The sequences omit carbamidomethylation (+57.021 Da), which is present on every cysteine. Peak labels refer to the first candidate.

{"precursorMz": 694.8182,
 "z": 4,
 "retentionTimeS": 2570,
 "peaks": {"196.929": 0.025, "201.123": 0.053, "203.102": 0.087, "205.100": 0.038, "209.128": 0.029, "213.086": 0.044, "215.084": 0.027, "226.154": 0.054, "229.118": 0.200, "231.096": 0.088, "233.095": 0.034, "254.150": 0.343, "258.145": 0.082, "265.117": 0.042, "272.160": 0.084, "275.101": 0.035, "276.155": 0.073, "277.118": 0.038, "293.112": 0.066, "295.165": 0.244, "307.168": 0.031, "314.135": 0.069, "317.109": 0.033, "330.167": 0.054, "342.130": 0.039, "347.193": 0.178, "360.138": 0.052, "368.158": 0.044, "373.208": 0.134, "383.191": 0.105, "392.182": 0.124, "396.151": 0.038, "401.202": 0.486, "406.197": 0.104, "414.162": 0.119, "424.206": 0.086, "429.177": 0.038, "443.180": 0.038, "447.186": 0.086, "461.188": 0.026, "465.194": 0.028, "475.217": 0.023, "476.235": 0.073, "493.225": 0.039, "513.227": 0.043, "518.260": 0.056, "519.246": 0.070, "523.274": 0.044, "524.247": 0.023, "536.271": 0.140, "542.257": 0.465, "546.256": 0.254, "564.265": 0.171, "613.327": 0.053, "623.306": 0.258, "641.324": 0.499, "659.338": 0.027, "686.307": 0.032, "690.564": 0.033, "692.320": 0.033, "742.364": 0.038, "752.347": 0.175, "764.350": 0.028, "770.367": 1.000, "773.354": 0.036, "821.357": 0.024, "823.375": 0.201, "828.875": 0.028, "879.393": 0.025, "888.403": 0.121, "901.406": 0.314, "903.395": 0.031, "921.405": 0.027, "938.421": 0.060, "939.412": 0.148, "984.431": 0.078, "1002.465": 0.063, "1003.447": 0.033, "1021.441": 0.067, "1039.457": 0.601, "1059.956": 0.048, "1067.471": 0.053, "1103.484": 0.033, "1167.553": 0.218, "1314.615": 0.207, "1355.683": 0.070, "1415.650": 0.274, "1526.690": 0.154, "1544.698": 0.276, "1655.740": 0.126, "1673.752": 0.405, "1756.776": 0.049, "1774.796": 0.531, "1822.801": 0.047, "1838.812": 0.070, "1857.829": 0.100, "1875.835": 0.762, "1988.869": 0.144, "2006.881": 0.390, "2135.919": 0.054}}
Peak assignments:
b(8)	770.367
y(16)	1875.835
y(9)	1039.457
y(15)	1774.796
b(7)	641.324
b(6)	542.257
y(14)	1673.752
y(17)	2006.881
b(9)	901.406
y(13)	1544.698
y(12)	1415.650
y(5)	623.306
y(10)	1167.553
y(11)	1314.615
y(7)	823.375
int VE	229.118
y(3)	347.193
y(6)	752.347
y(13)-H2O	1526.690
y(17)-H2O	1988.869
y(14)-H2O	1655.740
int PSGGD	414.162
y(16)-H2O	1857.829
int TE	231.096
int TT	203.102
y(2)-H2O	258.145
b(10)-H2O	984.431
y(2)	276.155
y(4)	476.235
y(9)-H2O	1021.441
b(10)	1002.465
y(8)	938.421
b(2)	226.154
y(18)	2135.919
y(3)-NH3	330.167
int VE-CO	201.123
a(7)	613.327
int TEE	360.138
y(15)-H2O	1756.776
y(18)-NH3++	1059.956
int TE-H2O	213.086
y(6)-NH3++	368.158
int PSGGDV	513.227
b(10)-NH3++	493.225
int TEE-H2O	342.130
int MT-CO	205.100
int EF	277.118
int MT	233.095
parent-NH3++++	690.564
int SGGD	317.109
b(2)-NH3	209.128
y(13)-NH3++	764.350
y(14)-NH3++	828.875
int MT-H2O	215.084
y(8)-NH3++	461.188
y(15)-NH3++	879.393
b(6)-H2O	524.247
Proposed sequence: KPSGGDVEMTTEETFKTDAEFEAEK
Estimated confidence: confident
Could also be: none in contention
Molecular formula: C118H182N28O47S
Calculated mass: 2775.2433 Da
Mass error: +0.1 ppm
Intensity explained: 71%
Bonds covered: 19 of 24
Source protein: Ubiquitin carboxyl-terminal hydrolase (SMACR_06800, A0A8S8ZPZ3)
Position in protein: 407-431
Species: Sordaria macrospora
Observed mass: 2775.244 Da
Order not shown by the fragments: K1-P2, S3-D6, E24-K25

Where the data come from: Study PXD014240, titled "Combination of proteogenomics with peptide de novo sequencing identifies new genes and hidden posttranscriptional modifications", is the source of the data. Sample from Sordaria macrospora. Conditions of this sample: strain: R19027 (wild type); genotype: wild type; genome: PRJNA391581; material: mycelium; time: 7 days; medium: BMM liquid medium; method: trypsin digestion, pH 8. enzyme=trypsin.